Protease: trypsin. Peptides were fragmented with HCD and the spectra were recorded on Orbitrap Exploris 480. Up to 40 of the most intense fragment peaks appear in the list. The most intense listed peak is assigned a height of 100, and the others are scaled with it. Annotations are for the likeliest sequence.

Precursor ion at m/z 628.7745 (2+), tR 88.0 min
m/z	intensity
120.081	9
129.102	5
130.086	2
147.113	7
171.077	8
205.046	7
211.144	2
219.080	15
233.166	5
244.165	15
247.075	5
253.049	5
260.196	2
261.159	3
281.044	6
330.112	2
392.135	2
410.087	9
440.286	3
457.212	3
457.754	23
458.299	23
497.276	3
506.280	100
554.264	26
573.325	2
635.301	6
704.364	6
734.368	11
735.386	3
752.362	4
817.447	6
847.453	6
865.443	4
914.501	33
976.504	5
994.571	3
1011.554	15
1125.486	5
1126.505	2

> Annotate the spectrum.
147.11 [y1 +K], 244.17 [y2 +P], 635.30 [y5 +FED], 734.37 [y6 +V], 847.45 [y7 +I], 976.50 [y8 +E], 1125.49 [y9 +C[Methylthio]], 281.04 [b2 +MC[Methylthio]], 410.09 [b3 +E], 129.10 [y1-H2O], 130.09 [y1-NH3], 253.05 [a2], 120.08 [F immonium]

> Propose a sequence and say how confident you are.
MC[Methylthio]EIVFEDPK
Chance of being right: 99%
Likely co-fragmented peptide: DMPPLMDPTLK (2+, m/z 629.32): 247.08 [b2], 260.20 [y2], 458.30 [y4], 554.26 [b5], 573.33 [y5], 704.36 [y6], 817.45 [y7], 914.50 [y8], 1011.55 [y9]